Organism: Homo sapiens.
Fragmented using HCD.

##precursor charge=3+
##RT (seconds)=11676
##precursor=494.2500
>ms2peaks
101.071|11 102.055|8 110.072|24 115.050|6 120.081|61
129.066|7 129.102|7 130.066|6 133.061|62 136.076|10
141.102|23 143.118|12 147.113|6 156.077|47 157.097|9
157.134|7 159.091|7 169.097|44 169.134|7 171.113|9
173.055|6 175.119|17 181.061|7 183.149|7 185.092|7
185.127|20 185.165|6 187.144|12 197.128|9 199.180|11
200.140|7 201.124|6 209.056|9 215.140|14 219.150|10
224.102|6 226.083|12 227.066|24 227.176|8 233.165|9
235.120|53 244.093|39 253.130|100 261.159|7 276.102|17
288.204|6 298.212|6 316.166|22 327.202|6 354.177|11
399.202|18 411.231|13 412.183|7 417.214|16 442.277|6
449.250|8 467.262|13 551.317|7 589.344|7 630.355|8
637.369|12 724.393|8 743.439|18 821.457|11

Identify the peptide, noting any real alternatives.
DQPAFTPSGILTPH
Confidence: 0.90
Other candidates: n/a

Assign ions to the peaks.
156.077 is y1, 253.130 is y2, 354.177 is y3, 467.262 is y4, 637.369 is y6, 724.393 is y7, 821.457 is y8, 411.231 is y8++, 244.093 is b2, 412.183 is b4, 235.120 is y2-H2O, 449.250 is y4-H2O, 226.083 is b2-H2O, 227.066 is b2-NH3, 316.166 is int. PAF, 417.214 is int. PAFT, 101.071 is immonium Q, 110.072 is immonium H, 120.081 is immonium F

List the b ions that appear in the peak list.
b2 and b4.